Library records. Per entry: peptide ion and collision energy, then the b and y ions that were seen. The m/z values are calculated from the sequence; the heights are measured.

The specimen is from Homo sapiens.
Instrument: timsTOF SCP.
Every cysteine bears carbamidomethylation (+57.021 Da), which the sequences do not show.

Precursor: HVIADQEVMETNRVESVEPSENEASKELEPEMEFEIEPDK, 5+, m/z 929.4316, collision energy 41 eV
237.135	55 <b2>;
359.193	76 <y3>;
446.730	55 <b8++>;
488.235	50 <y4>;
503.740	100 <y8++>;
576.771	53 <b10++>;
601.319	38 <y5>;
682.308	84 <y11++>;
730.362	37 <y6>;
793.384	49 <b7>;
811.901	57 <b14++>;
877.430	52 <y7>;
919.939	36 <b16++>;
969.473	65 <b17++>;
1006.473	39 <y8>;
1033.994	62 <b18++>;
1132.517	66 <y19++>;
1137.513	57 <y9>

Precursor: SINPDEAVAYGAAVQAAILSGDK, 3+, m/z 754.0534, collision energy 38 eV
315.166	60 <b3>;
406.193	86 <y4>;
451.751	100 <y9++>;
519.277	76 <y5>;
632.361	49 <y6>;
656.289	46 <b6>;
703.398	74 <y7>;
727.326	56 <b7>;
774.436	36 <y8>;
826.394	36 <b8>;
897.431	51 <b9>;
902.494	55 <y9>;
1001.563	75 <y10>;
1117.516	29 <b11>;
1143.637	20 <y12>;
1259.590	72 <b13>

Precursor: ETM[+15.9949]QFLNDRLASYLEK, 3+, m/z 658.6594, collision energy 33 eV
378.133	59 <b3>;
389.239	27 <y3>;
490.282	69 <y8++>;
604.817	73 <y10++>;
639.335	53 <y5>;
661.359	83 <y11++>;
710.372	57 <y6>;
734.893	100 <y12++>;
798.923	63 <y13++>;
872.440	43 <y14++>;
922.964	62 <y15++>;
1321.711	50 <y11>

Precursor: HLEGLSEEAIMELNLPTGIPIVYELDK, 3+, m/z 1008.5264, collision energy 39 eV
375.224	30 <y3>;
440.245	81 <y7++>;
483.730	30 <b9++>;
488.771	73 <y8++>;
504.266	39 <y4>;
540.272	62 <b10++>;
605.792	100 <b11++>;
637.330	26 <b6>;
667.330	28 <y5>;
670.314	29 <b12++>;
672.874	65 <y12++>;
726.856	13 <b13++>;
729.416	40 <y13++>;
766.373	48 <b7>;
783.877	55 <b14++>;
840.419	76 <b15++>;
879.482	5 <y7>;
895.416	29 <b8>;
966.453	31 <b9>;
976.535	10 <y8>;
1024.522	28 <b19++>;
1065.082	68 <y19++>;
1079.537	6 <b10>;
1146.641	52 <y10>;
1210.577	39 <b11>;
1339.620	26 <b12>;
1344.741	43 <y12>;
1457.825	28 <y13>

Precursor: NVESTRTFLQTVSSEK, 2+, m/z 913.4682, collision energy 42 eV
363.187	93 <y3>;
450.219	100 <y4>;
650.336	48 <y6>;
778.394	81 <y7>;
1048.542	50 <b9>;
1176.601	47 <b10>

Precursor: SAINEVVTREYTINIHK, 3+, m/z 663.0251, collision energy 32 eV
272.160	69 <b3>;
386.203	71 <b4>;
397.256	62 <y3>;
509.272	77 <y8++>;
511.299	48 <y4>;
515.246	52 <b5>;
550.291	22 <b10++>;
587.322	75 <y9++>;
624.383	100 <y5>;
637.846	64 <y10++>;
687.380	76 <y11++>;
725.430	78 <y6>;
736.915	80 <y12++>;
801.436	63 <y13++>;
858.457	64 <y14++>;
888.494	41 <y7>;
914.999	53 <y15++>

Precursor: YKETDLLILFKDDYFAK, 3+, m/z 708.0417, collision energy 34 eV
292.166	93 <b2>;
365.218	51 <y3>;
421.208	72 <b3>;
432.229	84 <b7++>;
443.719	46 <y7++>;
517.253	100 <y8++>;
522.256	42 <b4>;
528.282	18 <y4>;
573.795	5 <y9++>;
630.337	32 <y10++>;
637.283	11 <b5>;
643.309	44 <y5>;
743.421	38 <y12++>;
750.367	67 <b6>;
758.336	24 <y6>;
851.459	25 <y14++>;
863.451	56 <b7>;
879.453	26 <b14++>;
886.430	52 <y7>;
915.980	39 <y15++>;
976.535	36 <b8>;
980.027	60 <y16++>;
1033.499	65 <y8>;
1089.619	10 <b9>;
1146.583	48 <y9>;
1259.667	36 <y10>

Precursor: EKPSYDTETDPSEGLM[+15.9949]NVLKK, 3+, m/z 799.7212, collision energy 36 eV
258.145	94 <b2>;
275.208	84 <y2>;
388.292	63 <y3>;
431.265	96 <y7++>;
442.230	100 <b4>;
526.233	56 <b9++>;
601.403	54 <y5>;
605.293	73 <b5>;
616.339	98 <y11++>;
632.272	38 <b11++>;
673.853	41 <y12++>;
748.439	7 <y6>;
768.820	67 <b14++>;
839.422	16 <y15++>;
861.523	25 <y7>;
896.935	61 <y16++>;
918.544	39 <y8>;
955.902	45 <b17++>;
1021.983	61 <y18++>;
1070.509	96 <y19++>;
1134.619	53 <y10>;
1166.485	63 <b10>;
1231.672	27 <y11>

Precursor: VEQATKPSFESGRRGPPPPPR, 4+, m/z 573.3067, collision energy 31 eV
329.182	42 <b6++>;
357.177	37 <b3>;
428.214	92 <b4>;
437.256	94 <y8++>;
466.277	79 <y4>;
529.262	79 <b5>;
587.334	51 <y11++>;
717.404	72 <y7>;
725.389	39 <y13++>;
787.408	67 <b14++>;
817.432	92 <y15++>;
881.479	100 <y16++>;
932.003	89 <y17++>;
1117.552	43 <b10>

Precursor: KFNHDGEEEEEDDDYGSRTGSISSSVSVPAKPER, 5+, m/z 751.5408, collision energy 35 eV
349.203	62 <y6++>;
401.214	55 <y3>;
414.685	49 <b7++>;
442.253	55 <y8++>;
479.207	46 <b8++>;
491.788	64 <y9++>;
527.273	52 <b4>;
543.728	55 <b9++>;
578.820	83 <y11++>;
600.346	63 <y5>;
608.249	70 <b10++>;
622.336	66 <y12++>;
672.771	56 <b11++>;
697.399	93 <y6>;
730.284	85 <b12++>;
750.904	7 <y15++>;
796.468	5 <y7>;
801.428	100 <y16++>;
845.311	40 <b14++>;
883.500	31 <y8>;
957.406	28 <b8>;
1033.037	62 <y20++>;
1086.449	41 <b9>;
1155.954	57 <b20++>;
1205.578	14 <y23++>;
1399.142	6 <y26++>;
1479.611	49 <b27++>

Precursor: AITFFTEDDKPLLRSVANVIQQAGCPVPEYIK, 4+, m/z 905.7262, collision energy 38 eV
649.356	75 <y5>;
845.477	58 <y7>;
1010.031	100 <b18++>;
1059.565	79 <b19++>;
1116.107	68 <b20++>;
1133.566	27 <y10>;
1261.625	60 <y11>

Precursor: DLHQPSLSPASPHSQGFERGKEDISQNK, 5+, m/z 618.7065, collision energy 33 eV
366.177	79 <b3>;
476.246	40 <y4>;
494.236	100 <b4>;
589.330	35 <y5>;
678.321	45 <b6>;
704.357	7 <y6>;
791.405	35 <b7>;
818.408	80 <y14++>

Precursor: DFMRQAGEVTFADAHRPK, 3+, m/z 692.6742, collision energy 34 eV
244.166	64 <y2>;
304.685	66 <y5++>;
397.717	57 <y7++>;
400.267	43 <y3>;
471.251	67 <y8++>;
521.775	46 <y9++>;
537.326	44 <y4>;
550.244	46 <b4>;
568.264	85 <b10++>;
608.363	45 <y5>;
641.798	57 <b11++>;
723.390	27 <y6>;
734.830	48 <b13++>;
794.427	100 <y7>;
916.928	48 <b16++>;
935.404	52 <b8>;
941.495	68 <y8>;
1042.543	38 <y9>;
1135.520	29 <b10>

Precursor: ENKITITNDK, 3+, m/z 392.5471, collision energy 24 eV
243.140	55 <b4++>;
262.140	46 <y2>;
376.183	39 <y3>;
477.230	100 <y4>;
485.272	52 <b4>;
515.264	89 <b9++>;
586.320	60 <b5>;
590.314	81 <y5>;
691.362	51 <y6>;
804.446	53 <y7>